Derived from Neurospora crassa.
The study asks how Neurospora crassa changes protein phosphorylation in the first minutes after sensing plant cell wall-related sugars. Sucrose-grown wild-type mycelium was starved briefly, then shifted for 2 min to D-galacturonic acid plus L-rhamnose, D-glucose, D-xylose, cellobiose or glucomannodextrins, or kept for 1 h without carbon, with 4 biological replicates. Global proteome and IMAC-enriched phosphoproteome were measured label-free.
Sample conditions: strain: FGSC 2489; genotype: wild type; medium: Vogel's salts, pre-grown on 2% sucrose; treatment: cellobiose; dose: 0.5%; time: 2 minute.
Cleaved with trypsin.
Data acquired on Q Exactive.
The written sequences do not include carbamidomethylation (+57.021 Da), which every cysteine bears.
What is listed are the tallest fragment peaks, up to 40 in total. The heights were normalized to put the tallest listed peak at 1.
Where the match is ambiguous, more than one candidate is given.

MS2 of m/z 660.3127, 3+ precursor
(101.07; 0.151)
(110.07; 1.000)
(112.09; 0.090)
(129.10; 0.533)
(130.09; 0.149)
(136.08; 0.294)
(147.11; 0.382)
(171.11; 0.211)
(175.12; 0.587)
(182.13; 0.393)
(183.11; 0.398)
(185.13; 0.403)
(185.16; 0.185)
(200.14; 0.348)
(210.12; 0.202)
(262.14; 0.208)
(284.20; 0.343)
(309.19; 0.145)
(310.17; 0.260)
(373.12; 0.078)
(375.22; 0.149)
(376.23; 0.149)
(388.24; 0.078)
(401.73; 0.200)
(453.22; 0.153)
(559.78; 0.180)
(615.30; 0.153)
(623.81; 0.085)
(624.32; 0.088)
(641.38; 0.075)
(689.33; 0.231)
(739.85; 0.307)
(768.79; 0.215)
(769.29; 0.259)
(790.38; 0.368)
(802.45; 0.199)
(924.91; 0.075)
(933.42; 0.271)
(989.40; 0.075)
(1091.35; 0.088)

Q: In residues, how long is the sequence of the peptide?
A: 18 amino acid residues.

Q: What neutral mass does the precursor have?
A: (m/z − 1.00728) × 3 = 1977.916 Da.

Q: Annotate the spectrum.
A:
| m/z | ion |
|---|---|
| 101.07 | Q immonium |
| 112.09 | R-NH3 immonium |
| 171.11 | b2 |
| 175.12 | y1 |
| 388.24 | y3 |
| 401.73 | y7++ |
| 559.78 | y10++ |
| 615.30 | y11-NH3++ |
| 623.81 | y11++ |
| 624.32 | y11++ isotope |
| 689.33 | y12++ |
| 739.85 | y13++ |
| 790.38 | y14++ |
| 802.45 | y7 |
| 924.91 | y17-NH3++ |
| 933.42 | y17++ |

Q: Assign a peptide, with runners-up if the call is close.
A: IGNDTTMQNSDALTEGRR
Probability correct: 99%
Other possibilities: none close